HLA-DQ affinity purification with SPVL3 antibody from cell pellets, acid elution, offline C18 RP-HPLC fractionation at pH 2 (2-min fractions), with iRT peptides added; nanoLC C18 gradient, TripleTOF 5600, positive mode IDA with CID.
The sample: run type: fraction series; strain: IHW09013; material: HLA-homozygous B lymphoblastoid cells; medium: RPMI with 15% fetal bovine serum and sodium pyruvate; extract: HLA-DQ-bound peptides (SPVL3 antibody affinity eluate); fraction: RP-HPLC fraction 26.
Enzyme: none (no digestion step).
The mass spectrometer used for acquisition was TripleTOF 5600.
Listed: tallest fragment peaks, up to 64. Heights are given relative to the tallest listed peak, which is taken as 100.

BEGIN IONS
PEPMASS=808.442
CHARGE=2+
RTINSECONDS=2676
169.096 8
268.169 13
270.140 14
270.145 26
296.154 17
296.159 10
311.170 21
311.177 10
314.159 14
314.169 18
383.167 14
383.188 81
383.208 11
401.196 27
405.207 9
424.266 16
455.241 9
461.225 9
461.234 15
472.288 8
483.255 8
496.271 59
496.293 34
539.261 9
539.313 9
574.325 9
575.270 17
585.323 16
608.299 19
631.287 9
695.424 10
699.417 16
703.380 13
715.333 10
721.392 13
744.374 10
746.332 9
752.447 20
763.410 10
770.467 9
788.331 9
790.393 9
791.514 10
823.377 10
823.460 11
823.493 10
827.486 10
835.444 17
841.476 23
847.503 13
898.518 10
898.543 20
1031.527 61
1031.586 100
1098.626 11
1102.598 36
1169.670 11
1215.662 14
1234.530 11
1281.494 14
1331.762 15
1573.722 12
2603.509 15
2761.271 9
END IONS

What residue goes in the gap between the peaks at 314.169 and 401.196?
The distance between the peaks is 87.027, which fits the residue mass of serine (S), 87.032.

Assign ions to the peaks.
461.234 y5, 608.299 y6 +F, 721.392 y7 +I, 835.444 y8 +N, 1031.527 y10 +PV, 1102.598 y11 +A, 1215.662 y12 +L, 314.169 b3 +[Acetyl]-ASL, 401.196 b4 +S, 585.323 b6 +LA, 703.380 y7-H2O, 699.417 y14-H2O(2+), 296.159 b3-H2O, 383.188 b4-H2O, 496.271 b5-H2O, 763.410 b8-H2O, 268.169 internal APV, 311.170 internal PVN

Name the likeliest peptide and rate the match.
[Acetyl]-ASLSLAPVNIFKAGAD
Assignment confidence: 99%

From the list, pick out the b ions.
b3, b4 and b6.